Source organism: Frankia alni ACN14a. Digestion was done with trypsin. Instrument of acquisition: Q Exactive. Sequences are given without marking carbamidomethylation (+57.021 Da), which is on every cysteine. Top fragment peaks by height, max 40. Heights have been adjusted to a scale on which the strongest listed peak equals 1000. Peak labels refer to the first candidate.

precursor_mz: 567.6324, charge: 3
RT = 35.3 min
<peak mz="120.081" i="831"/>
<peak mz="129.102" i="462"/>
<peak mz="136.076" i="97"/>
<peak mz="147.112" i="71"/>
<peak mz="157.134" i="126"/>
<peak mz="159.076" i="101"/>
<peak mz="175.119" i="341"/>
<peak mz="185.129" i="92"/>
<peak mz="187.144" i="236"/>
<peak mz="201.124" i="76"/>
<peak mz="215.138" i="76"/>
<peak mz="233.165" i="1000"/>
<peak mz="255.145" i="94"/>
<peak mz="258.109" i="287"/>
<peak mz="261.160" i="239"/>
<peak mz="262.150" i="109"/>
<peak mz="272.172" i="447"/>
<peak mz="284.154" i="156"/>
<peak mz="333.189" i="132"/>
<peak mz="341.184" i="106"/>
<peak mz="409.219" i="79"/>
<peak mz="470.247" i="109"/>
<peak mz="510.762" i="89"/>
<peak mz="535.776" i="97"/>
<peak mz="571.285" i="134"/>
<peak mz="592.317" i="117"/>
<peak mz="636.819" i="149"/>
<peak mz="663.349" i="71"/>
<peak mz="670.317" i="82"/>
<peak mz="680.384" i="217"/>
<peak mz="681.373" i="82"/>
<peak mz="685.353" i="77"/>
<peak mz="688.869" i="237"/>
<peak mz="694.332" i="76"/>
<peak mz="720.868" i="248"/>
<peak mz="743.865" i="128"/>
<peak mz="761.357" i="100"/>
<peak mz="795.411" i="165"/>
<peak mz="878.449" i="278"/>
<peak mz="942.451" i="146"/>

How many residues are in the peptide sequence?
It contains 15 residues.

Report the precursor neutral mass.
1699.875 Da, calculated as (m/z − 1.00728) × 3.

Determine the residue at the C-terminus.
Arginine (R)

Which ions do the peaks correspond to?
120.081: immonium F; 157.134: IA-CO internal; 159.076: SA internal; 175.119: y1; 185.129: IA internal; 233.165: a2; 258.109: AAD internal; 261.160: b2; 284.154: y5++; 333.189: y3; 470.247: y4; 535.776: y9++; 592.317: y10++; 680.384: y6; 685.353: y12++; 688.869: y13-CH4SO++; 720.868: y13++; 795.411: y7; 878.449: y8-CH4SO; 942.451: y8

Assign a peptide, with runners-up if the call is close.
FIAADLKM[Oxidation]DIPHSAR (confident)

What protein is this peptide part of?
Methyltransferase (FRAAL4035, Q0RIJ1), residues 21 to 35.

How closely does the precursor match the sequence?
Calc. m/z 567.6311, error +2.2 ppm.